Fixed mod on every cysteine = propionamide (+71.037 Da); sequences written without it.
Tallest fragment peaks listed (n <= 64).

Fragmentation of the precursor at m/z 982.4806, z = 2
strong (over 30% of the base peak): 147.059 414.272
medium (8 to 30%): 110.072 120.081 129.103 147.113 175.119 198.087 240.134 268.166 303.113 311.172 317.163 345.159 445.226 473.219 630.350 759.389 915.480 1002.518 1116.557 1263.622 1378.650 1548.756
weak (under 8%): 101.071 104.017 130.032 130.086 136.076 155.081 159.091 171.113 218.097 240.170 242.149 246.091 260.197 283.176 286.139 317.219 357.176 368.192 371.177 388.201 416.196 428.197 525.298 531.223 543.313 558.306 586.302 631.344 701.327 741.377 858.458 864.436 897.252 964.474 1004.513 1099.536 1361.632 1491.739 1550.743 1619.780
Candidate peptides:
1) LGCAGLDFNSGVESEPGIK: 0.99
PTMs: only the fixed ones
Error: +5.6 ppm
Intensity explained: 71%
Bond coverage: 17 of 18
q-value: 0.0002
Precursor neutral mass: 1962.947 Da
Order not fixed by the main ion series: L1-G2
Fragment ions:
414.272 → y4
1378.650 → y13
345.159 → b3
1116.557 → y11
1263.622 → y12
1548.756 → y15
630.350 → y6
759.389 → y7
1002.518 → y10
915.480 → y9
303.113 → int(GCA)
129.103 → y1-H2O
147.113 → y1
268.166 → int(PGI)
445.226 → a5
317.163 → a3
120.081 → immonium F
473.219 → b5
155.081 → int(PG)
1491.739 → y14
1619.780 → y16
171.113 → b2
558.306 → a6
543.313 → y5
242.149 → int(AGL)
130.086 → y1-NH3
246.091 → int(CA)
388.201 → a4
701.327 → b7
586.302 → b6
317.219 → y3
260.197 → y2
525.298 → y5-H2O
416.196 → b4
1361.632 → y13-NH3
858.458 → y8
286.139 → int(GLD)
1099.536 → y11-NH3
218.097 → int(CA-CO)
741.377 → y7-H2O
357.176 → int(AGLD)

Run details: For digestion, trypsin was used. The instrument used was Q Exactive.